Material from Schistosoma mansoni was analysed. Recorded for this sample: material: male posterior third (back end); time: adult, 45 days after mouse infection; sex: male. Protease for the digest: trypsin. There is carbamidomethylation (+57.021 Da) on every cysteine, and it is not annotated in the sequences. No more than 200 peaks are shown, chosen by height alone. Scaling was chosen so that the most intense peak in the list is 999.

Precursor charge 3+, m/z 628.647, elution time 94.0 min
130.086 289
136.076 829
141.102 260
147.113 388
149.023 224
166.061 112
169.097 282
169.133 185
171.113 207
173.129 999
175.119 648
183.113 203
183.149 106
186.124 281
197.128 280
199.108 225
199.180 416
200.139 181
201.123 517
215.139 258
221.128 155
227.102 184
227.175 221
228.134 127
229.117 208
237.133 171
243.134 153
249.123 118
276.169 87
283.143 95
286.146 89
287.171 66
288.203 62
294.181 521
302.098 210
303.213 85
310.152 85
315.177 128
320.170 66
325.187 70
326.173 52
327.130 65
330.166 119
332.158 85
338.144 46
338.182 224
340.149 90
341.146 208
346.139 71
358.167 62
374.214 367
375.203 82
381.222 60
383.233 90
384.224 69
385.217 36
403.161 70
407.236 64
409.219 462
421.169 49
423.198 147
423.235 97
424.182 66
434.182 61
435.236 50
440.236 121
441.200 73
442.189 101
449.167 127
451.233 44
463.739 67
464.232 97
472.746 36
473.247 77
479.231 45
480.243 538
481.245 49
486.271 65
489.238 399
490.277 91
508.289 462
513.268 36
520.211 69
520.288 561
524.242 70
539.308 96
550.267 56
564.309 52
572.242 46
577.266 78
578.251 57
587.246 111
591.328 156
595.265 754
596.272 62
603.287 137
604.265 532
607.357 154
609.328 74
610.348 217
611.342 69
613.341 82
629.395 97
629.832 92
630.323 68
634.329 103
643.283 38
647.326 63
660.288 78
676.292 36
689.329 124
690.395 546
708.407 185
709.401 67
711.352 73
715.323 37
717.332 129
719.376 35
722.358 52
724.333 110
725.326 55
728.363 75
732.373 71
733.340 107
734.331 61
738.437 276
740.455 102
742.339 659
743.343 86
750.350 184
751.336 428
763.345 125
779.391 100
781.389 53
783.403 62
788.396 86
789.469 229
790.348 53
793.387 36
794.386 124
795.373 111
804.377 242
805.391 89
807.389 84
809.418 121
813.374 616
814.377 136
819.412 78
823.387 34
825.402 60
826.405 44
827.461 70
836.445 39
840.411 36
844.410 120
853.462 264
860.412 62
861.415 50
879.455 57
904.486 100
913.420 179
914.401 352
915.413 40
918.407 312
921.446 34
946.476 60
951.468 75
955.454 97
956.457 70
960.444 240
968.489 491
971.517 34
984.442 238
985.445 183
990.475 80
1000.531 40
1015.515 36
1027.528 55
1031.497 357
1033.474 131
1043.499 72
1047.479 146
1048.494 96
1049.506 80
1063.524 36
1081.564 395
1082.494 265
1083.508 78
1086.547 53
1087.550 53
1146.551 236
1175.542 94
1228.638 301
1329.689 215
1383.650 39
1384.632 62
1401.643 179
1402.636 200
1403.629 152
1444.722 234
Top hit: VPTGKPENTFAFN[Deamidated]GEFK
Confidence in the match: 0.99
Calculated mass: 1882.9101 Da; Bond coverage: 10 of 16; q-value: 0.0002; Species: Schistosoma mansoni; Observed mass: 1882.919 Da; Order not shown by the fragments: V1-P2, T3-K5, P6-E7, N8-T9, G14-E15
Peaks accounted for: 595.265 -> y5; 742.339 -> y6; 813.374 -> y7; 480.243 -> y4; 294.181 -> y2; 147.113 -> y1; 130.086 -> y1-NH3; 197.128 -> b2; 960.444 -> y8; 302.098 -> internal N[Deamidated]GE; 341.146 -> internal PEN; 1402.636 -> y12+i; 169.133 -> a2; 1401.643 -> y12; 1403.629 -> y12+2i; 814.377 -> y7+i; 449.167 -> internal FN[Deamidated]GE; 844.410 -> y15(2+); 795.373 -> y7-H2O; 724.333 -> y6-H2O; 442.189 -> internal PENT; 1175.542 -> y10; 276.169 -> y2-H2O; 743.343 -> y6+i; 577.266 -> y5-H2O; 1043.499 -> y9-H2O; 384.224 -> internal PTGK; 287.171 -> internal TGK; 596.272 -> y5+i; 860.412 -> b16-H2O(2+); 578.251 -> y5-NH3; 725.326 -> y6-NH3; 722.358 -> b14-H2O(2+); 481.245 -> y4+i